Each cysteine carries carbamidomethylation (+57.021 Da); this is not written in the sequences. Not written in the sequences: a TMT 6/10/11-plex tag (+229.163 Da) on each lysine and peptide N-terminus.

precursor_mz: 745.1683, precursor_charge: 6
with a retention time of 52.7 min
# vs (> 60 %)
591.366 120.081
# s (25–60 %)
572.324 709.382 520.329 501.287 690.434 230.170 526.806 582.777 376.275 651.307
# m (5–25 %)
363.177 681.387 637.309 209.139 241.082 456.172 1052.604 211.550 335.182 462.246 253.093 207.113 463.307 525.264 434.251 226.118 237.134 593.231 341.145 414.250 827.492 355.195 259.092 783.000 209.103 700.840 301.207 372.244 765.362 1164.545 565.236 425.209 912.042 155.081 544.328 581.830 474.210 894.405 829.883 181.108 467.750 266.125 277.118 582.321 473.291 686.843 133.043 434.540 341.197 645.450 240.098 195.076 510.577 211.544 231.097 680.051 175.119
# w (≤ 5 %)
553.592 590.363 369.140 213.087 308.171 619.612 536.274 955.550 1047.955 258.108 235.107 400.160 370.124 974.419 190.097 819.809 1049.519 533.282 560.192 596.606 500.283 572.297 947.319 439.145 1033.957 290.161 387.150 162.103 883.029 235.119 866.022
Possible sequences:
* AAEAHPQDDHVEEECFHDCSASFEEEQPGAHVAGSK	0.99
Elemental formula: C182[13C]8H279N51[15N]2O68S2 | Calculated mass: 4464.9654 Da | Precursor mass error: +0.2 ppm | Matched intensity: 85% | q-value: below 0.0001 | Source protein: Tetratricopeptide repeat protein 1 (Ttc1, Q91Z38) | Residues: 48-83 | Neutral mass: 4464.966 Da | Order not shown by the fragments: P6-Q7, H17-D18, C19-S22, F23-Q27, G29-A30
Matched peaks: 591.366 y4, 120.081 immonium F, 572.324 b4, 709.382 b5, 520.329 y3, 501.287 b3, 690.434 y5, 230.170 intact tag, 526.806 y9^2, 582.777 b9^2, 376.275 y1, 651.307 b10^2, 363.177 int. HPQ, 681.387 a5, 209.139 int. HV-CO, 241.082 int. EE-H2O, 456.172 int. PQDD, 1052.604 y9, 462.246 int. PGAHV, 253.093 int. DH, 207.113 int. SF-CO, 463.307 y2, 525.264 b8^2, 226.118 int. PQ, 237.134 int. HV, 593.231 int. PQDDH, 341.145 int. PQD, 414.250 y6^2, 827.492 y6, 355.195 b5^2, 259.092 int. EE, 783.000 b18^3, 209.103 int. AH, 700.840 b11^2, 301.207 b1, 372.244 b2, 765.362 b12^2, 1164.545 b9, 155.081 int. PG, 544.328 a4, 581.830 y10-H2O^2, 894.405 b14^2, 829.883 b13^2, 181.108 int. AH-CO, 467.750 b7^2, 266.125 int. GAH, 277.118 int. FE, 582.321 y10-NH3^2, 473.291 a3, 133.043 immonium C(cam), 434.540 b10^3, 240.098 int. EQ-H2O, 510.577 b12^3, 231.097 int. EE-CO, 553.592 b13^3, 369.140 int. EEQ-H2O, 308.171 int. AHV, 955.550 y8, 1047.955 b16^2, 258.108 int. EQ, 235.107 int. SF, 400.160 int. FHD, 974.419 b15^2, 1049.519 b8, 533.282 int. PGAHVA, 560.192 int. CFHD, 596.606 b14^3, 572.297 y14^3, 387.150 int. EEQ, 235.119 int. HP

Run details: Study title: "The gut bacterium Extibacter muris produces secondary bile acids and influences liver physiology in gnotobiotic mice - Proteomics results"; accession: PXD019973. The specimen is from Mus musculus. Sample conditions: material: liver. Digested with trypsin. Instrument = Q Exactive HF.